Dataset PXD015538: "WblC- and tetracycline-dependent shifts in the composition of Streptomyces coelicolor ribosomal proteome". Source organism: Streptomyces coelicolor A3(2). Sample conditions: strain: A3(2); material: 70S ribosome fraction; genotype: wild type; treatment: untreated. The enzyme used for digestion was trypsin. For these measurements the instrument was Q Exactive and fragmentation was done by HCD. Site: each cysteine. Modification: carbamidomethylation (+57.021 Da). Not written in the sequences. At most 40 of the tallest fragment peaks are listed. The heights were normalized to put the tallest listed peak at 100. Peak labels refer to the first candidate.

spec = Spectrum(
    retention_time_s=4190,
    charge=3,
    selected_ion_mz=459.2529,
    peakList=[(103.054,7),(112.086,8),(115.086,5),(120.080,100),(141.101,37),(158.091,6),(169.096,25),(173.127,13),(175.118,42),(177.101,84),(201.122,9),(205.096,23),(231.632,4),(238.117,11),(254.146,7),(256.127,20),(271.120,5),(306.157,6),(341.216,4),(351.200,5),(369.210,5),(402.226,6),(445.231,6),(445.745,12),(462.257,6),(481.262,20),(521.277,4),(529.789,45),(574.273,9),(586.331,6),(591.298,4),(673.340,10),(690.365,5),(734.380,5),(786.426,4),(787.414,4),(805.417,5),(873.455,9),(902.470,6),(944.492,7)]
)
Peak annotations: 112.086 (immonium R-NH3), 120.080 (immonium F), 141.101 (internal-PA-CO), 158.091 (y1-NH3), 169.096 (internal-PA), 173.127 (internal-SL-CO), 175.118 (y1), 177.101 (a2), 201.122 (internal-SL), 205.096 (b2), 231.632 (y3(2+)), 238.117 (internal-PAS-H2O), 256.127 (internal-PAS), 369.210 (internal-LPAS), 402.226 (y6(2+)), 445.231 (y3-NH3), 445.745 (y7(2+)), 462.257 (y3), 481.262 (y8(2+)), 521.277 (y9-NH3(2+)), 529.789 (y9(2+)), 574.273 (y4-NH3), 586.331 (y10(2+)), 591.298 (y4), 673.340 (y5-NH3), 690.365 (y5), 786.426 (y6-NH3), 873.455 (y7-NH3), 944.492 (y8-NH3)
Ranking:
1. GFLPASLVEMRR [high]
Mods: none
Formula: C61H102N18O16S
Backbone bonds with an ion: 9 of 11
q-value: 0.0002
Protein's organism: Streptomyces coelicolor
Neutral mass: 1374.737 Da
Order not fixed by the main ion series: G1-F2, M10-R11